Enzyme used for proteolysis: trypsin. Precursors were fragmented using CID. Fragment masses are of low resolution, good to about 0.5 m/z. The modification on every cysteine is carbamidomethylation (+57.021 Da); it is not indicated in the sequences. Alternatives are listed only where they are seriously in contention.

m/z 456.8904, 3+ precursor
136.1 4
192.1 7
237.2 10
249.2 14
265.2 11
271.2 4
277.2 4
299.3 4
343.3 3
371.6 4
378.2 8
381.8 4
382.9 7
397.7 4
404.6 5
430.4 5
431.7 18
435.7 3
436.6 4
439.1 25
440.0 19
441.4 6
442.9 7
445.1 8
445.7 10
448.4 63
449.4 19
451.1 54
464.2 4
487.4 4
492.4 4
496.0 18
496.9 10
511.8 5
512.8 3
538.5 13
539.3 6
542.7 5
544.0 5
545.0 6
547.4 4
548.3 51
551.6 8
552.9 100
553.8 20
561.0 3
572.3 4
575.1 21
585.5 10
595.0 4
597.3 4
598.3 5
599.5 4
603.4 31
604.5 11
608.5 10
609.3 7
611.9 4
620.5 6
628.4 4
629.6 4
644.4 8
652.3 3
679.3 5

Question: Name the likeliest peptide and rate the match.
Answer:
1. YTNILSYDHSR, probable

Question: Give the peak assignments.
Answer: 439.1 (y7++), 496.0 (y8++), 552.9 (y9++), 603.4 (y10++), 265.2 (b2), 492.4 (b4), 237.2 (a2), 451.1 (precursor-H2O+++)

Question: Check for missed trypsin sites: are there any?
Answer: No site was missed.

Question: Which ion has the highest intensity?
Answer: m/z 552.9, ion y9++, the last 9 residues (NILSYDHSR), charge 2+.

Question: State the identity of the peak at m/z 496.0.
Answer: The peak at m/z 496.0 is assigned to y8++, which represents the last 8 residues (ILSYDHSR), charge 2+.